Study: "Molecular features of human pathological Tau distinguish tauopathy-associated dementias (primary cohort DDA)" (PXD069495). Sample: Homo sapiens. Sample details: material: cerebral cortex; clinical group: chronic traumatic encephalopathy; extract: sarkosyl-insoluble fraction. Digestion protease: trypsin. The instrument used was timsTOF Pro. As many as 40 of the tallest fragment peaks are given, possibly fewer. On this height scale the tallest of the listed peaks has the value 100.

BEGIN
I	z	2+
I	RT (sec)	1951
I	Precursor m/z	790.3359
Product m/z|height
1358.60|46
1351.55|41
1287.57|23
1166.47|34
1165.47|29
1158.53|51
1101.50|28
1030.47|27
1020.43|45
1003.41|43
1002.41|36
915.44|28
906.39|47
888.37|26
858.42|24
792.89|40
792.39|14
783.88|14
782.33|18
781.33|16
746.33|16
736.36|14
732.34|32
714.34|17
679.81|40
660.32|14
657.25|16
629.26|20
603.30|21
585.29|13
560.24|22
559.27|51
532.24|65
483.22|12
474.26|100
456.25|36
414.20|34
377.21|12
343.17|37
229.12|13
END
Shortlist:
* DINAYN(-nh3)C(pam)EEPTEK (0.45)
* something else (0.55)
Interpreted peaks:
- b_2, 229.12
- b_3, 343.17
- y_3, 377.21
- b_4, 414.20
- y_4-H2O, 456.25
- y_4, 474.26
- b_5-NH3, 560.24
- y_5-H2O, 585.29
- y_5, 603.30
- b_6-NH3, 657.25
- y_6-H2O, 714.34
- y_6, 732.34
- precursor-H2O^2, 781.33
- y_7-H2O, 888.37
- y_7, 906.39
- y_8, 1003.41
- y_9, 1166.47
- y_11, 1351.55